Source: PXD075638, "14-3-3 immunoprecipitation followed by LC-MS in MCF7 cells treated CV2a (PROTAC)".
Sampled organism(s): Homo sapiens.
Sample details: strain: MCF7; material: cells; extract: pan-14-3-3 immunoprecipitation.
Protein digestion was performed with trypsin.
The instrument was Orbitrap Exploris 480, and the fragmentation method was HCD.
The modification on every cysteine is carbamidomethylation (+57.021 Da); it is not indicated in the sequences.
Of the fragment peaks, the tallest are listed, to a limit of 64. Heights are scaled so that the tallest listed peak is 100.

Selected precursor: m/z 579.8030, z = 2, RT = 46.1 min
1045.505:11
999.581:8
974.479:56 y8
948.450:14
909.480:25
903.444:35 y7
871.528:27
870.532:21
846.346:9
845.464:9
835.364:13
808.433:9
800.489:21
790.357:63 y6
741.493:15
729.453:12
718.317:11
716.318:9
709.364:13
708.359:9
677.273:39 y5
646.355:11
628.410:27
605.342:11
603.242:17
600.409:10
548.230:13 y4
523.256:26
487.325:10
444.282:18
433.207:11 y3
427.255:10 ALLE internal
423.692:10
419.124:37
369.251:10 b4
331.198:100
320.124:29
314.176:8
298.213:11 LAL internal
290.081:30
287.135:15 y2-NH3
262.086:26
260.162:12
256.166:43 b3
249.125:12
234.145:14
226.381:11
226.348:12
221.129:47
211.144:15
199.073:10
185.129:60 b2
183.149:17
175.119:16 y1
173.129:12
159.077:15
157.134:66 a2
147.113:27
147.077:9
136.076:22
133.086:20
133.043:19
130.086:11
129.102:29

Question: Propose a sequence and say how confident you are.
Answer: ALALLEDEER, 0.99

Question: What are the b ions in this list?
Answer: b2, b3 and b4.